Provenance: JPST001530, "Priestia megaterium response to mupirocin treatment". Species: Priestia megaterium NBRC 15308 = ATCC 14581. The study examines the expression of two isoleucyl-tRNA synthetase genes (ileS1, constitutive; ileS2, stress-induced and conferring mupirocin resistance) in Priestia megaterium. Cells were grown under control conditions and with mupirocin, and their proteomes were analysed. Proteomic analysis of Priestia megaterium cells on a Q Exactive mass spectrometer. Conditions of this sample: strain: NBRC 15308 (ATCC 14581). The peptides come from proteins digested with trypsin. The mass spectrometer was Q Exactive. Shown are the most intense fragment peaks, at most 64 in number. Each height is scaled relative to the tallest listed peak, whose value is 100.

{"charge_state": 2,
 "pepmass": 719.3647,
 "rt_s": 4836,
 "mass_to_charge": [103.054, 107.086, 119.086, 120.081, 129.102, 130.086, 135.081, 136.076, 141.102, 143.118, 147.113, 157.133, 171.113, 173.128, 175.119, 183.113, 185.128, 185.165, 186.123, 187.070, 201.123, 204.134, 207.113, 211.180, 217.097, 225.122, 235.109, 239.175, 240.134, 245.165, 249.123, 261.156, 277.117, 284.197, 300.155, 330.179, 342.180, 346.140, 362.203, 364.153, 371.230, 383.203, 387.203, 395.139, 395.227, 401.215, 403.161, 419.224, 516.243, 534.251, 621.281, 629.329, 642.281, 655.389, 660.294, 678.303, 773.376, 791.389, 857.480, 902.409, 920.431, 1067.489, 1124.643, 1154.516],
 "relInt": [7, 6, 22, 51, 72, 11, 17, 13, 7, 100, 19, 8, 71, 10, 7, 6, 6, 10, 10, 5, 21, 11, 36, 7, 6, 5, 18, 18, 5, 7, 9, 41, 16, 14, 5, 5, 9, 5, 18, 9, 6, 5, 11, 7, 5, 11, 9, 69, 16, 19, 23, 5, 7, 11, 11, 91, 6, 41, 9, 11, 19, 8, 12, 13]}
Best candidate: GILSFELGSDGTGGK
Probability correct: 0.99
Formula: C62H100N16O23
Precursor mass error: +0.1 ppm
Protein: Beta-ketoacyl-[acyl-carrier-protein] synthase III (fabH, A0A0B6AMK1)
Measured neutral mass: 1436.715 Da
Annotation: 120.081 (F immonium) | 129.102 (y(1)-H2O+) | 130.086 (y(1)-NH3+) | 143.118 (a(2)+) | 147.113 (y(1)+) | 171.113 (b(2)+) | 173.128 (LS-CO internal) | 183.113 (LS-H2O internal) | 186.123 (y(2)-H2O+) | 201.123 (LS internal) | 204.134 (y(2)+) | 207.113 (SF-CO internal) | 217.097 (SF-H2O internal) | 235.109 (SF internal) | 249.123 (FE-CO internal) | 261.156 (y(3)+) | 277.117 (FE internal) | 284.197 (b(3)+) | 300.155 (ELG internal) | 346.140 (SFE-H2O internal) | 362.203 (y(4)+) | 364.153 (SFE internal) | 371.230 (b(4)+) | 401.215 (y(5)-H2O+) | 419.224 (y(5)+) | 516.243 (y(6)-H2O+) | 534.251 (y(6)+) | 621.281 (y(7)+) | 629.329 (b(6)-H2O+) | 660.294 (y(8)-H2O+) | 678.303 (y(8)+) | 773.376 (y(9)-H2O+) | 791.389 (y(9)+) | 920.431 (y(10)+)